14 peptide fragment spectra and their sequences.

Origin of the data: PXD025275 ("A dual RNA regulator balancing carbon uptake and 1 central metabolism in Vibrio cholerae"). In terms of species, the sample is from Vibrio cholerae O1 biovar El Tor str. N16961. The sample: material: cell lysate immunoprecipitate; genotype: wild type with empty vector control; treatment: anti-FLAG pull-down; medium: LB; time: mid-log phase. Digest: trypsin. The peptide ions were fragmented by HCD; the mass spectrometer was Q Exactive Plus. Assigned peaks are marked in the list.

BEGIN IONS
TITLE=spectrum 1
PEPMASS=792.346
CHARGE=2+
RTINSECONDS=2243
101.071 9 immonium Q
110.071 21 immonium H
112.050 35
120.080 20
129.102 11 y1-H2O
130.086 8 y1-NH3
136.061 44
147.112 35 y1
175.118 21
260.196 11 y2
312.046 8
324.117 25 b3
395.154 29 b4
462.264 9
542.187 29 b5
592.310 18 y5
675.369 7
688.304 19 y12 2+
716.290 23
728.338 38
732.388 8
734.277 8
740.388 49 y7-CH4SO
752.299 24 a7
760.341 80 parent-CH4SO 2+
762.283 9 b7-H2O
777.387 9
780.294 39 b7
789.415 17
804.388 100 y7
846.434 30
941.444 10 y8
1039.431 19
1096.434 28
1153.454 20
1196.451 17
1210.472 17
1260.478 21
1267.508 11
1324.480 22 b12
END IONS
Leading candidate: [Gln->pyro-Glu]-QPDAM[Oxidation]THPDGM[Oxidation]QIK, very high, 99%
Mods: cyclisation to pyroglutamate on the N-terminus, oxidation on M5 and oxidation on M11
Bonds covered: 9 of 13

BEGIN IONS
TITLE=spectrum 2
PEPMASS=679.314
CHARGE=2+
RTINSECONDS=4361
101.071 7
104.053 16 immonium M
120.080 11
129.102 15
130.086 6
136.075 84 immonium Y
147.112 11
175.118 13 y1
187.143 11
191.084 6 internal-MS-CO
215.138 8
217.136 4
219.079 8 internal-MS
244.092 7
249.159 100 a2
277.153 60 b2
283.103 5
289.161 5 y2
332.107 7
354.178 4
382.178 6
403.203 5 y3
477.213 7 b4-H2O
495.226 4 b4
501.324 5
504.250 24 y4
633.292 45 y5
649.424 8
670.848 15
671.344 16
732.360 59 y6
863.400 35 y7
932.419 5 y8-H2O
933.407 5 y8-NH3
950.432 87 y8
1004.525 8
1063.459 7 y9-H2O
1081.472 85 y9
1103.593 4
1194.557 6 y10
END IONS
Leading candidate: YLMSMVETNNR, very high, 99%
Mods: none
Bonds covered: 10 of 10

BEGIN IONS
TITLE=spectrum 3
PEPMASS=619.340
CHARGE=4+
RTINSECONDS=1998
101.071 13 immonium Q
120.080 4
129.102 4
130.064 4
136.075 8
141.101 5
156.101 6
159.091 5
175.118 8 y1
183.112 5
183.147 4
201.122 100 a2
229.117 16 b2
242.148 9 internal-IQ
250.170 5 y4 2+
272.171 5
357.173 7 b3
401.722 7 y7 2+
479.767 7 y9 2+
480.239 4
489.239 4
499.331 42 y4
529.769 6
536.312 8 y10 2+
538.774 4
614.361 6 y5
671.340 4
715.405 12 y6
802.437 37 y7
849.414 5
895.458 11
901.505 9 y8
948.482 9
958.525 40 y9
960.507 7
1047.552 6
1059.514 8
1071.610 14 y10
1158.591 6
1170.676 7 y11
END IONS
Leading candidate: DIQAELQGHNVVVLGVSTDPVKR, very high, 99%
Mods: none
Bonds covered: 11 of 22

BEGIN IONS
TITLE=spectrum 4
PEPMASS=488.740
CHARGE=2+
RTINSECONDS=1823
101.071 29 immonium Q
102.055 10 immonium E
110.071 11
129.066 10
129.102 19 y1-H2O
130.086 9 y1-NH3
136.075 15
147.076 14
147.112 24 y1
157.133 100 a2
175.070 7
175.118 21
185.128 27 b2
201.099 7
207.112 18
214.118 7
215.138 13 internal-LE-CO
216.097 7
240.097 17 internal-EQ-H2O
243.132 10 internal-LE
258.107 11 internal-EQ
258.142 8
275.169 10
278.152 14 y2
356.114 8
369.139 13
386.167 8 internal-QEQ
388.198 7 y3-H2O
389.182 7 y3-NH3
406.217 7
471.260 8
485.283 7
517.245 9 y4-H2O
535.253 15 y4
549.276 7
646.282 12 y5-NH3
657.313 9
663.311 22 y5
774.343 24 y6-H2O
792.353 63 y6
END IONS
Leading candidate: ALEQEQMK, very high, 99%
Mods: none
Bonds covered: 5 of 7

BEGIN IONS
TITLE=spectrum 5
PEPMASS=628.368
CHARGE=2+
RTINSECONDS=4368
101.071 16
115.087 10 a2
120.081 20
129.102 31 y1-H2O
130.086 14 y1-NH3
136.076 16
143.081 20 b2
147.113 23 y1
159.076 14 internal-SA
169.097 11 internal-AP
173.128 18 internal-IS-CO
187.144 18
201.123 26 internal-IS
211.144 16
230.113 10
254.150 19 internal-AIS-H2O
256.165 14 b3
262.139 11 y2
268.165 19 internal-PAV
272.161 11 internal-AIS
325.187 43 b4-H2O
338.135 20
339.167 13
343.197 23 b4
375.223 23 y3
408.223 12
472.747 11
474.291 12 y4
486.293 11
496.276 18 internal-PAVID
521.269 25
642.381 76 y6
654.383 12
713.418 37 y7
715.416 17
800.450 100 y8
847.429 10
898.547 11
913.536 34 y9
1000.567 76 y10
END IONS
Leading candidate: AAISLSAPAVIDK, very high, 99%
Mods: none
Bonds covered: 10 of 12

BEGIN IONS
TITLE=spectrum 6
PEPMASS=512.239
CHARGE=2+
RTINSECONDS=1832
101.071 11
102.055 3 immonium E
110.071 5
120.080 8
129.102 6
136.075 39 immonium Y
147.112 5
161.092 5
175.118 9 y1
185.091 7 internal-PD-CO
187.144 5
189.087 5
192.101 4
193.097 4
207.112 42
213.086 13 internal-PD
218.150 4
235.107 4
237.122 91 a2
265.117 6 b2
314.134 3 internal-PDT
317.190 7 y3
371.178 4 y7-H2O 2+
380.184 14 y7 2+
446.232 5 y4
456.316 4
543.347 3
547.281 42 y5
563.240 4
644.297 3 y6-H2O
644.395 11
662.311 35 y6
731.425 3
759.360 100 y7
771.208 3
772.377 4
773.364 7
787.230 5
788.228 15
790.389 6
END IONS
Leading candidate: TYPDTEAAR, very high, 99%
Mods: none
Bonds covered: 6 of 8

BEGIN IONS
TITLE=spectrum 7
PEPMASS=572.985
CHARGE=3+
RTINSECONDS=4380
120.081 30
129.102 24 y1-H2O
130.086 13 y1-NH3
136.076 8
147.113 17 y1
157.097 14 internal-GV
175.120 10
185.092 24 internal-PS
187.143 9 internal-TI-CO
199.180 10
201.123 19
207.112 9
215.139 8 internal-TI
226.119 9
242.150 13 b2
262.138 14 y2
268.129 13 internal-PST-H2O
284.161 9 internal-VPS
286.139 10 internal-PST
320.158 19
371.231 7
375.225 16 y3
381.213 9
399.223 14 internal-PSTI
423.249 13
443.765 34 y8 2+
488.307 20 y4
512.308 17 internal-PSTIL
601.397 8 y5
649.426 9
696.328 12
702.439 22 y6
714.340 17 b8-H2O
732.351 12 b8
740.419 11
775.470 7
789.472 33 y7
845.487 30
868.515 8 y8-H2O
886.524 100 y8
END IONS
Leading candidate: LQSSATSGVPSTILLDK, very high, 99%
Mods: none
Bonds covered: 10 of 16

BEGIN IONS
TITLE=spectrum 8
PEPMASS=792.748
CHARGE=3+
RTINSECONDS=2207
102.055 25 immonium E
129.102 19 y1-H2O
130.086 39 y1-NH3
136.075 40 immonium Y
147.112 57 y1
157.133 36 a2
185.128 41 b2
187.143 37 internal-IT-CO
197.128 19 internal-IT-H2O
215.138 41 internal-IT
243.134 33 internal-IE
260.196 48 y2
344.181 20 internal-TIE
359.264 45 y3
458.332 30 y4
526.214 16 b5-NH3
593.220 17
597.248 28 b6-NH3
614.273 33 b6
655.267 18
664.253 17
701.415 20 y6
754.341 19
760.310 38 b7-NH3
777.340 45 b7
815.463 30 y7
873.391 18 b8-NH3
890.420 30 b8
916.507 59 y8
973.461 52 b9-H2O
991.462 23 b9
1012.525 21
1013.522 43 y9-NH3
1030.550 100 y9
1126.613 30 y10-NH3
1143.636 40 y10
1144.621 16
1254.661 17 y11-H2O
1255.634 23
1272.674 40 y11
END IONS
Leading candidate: IAEDNAYITIELNTNNEVVIK, very high, 99%
Mods: none
Bonds covered: 15 of 20

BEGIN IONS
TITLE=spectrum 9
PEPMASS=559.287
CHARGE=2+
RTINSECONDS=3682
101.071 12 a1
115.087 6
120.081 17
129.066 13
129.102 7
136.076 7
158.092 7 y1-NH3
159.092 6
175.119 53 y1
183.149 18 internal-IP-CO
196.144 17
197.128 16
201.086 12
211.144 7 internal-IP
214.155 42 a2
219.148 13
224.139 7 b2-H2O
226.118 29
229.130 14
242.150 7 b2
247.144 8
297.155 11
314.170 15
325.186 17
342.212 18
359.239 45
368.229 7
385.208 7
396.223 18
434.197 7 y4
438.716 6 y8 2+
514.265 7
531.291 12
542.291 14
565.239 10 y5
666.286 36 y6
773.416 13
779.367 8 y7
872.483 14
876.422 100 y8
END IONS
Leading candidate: QIPITMGSDR, very high, 99%
Mods: none
Bonds covered: 6 of 9

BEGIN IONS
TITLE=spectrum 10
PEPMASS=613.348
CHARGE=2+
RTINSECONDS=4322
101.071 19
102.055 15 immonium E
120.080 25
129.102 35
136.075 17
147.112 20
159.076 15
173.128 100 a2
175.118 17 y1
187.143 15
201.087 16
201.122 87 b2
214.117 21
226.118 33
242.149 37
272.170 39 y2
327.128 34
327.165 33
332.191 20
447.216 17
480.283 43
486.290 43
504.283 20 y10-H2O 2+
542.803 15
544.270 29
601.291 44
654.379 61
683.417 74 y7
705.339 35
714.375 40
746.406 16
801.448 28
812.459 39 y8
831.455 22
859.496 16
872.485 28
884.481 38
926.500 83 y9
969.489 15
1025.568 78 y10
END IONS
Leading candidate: TVVNEAGGLIPR, very high, 99%
Mods: none
Bonds covered: 6 of 11

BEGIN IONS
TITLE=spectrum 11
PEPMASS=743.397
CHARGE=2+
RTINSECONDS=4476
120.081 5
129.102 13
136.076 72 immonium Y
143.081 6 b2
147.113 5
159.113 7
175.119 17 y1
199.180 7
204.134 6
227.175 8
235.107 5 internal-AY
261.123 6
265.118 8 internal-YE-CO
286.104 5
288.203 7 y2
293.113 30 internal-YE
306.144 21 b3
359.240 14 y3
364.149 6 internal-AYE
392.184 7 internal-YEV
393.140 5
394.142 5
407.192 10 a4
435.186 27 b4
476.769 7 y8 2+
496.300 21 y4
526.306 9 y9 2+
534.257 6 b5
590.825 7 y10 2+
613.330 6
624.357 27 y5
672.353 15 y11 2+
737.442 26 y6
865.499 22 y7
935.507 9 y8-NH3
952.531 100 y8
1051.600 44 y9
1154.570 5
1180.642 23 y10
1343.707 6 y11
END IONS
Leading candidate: AAYEVSQLQHAIR, very high, 99%
Mods: none
Bonds covered: 11 of 12

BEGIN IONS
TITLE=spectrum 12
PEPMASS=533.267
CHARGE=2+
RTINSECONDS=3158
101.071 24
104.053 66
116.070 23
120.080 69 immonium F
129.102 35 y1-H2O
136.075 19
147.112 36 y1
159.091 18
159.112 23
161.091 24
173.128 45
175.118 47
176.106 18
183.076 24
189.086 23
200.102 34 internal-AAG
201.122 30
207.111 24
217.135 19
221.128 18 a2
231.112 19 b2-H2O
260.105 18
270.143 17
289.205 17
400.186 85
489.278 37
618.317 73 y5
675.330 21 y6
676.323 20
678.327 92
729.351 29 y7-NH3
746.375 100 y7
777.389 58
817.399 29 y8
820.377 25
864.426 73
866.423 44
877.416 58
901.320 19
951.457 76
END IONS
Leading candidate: FTAAGLNDEK, high, 90%; FTADGLANEK, very low, 5%
Another sequence also explains some of the peaks.
Mods: none
Bonds covered: 5 of 9

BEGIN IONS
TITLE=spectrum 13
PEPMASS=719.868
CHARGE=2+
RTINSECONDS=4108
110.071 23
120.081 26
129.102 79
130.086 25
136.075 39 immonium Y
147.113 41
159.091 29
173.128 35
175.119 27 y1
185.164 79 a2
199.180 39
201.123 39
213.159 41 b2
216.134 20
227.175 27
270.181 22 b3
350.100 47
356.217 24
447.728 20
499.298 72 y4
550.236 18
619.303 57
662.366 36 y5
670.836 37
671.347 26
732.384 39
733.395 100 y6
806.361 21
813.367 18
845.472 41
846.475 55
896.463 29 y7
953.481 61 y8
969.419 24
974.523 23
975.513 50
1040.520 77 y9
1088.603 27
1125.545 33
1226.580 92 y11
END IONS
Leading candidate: VLGESGYAYPQVR, very high, 99%
Mods: none
Bonds covered: 9 of 12

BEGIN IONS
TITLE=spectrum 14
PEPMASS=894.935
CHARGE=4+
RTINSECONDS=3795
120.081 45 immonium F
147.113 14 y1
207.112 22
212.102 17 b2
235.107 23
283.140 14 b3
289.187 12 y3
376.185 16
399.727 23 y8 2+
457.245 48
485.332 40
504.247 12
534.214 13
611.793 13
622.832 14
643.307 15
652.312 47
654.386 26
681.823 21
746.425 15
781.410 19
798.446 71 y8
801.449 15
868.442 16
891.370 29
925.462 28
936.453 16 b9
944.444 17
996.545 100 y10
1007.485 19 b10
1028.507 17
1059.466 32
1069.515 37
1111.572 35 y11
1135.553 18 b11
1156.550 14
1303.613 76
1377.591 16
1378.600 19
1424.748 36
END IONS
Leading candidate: NPAPQATQQAQSTGAAPAPSFSDELDPTPAQNVAAK, high, 90%
Mods: none
Bonds covered: 10 of 35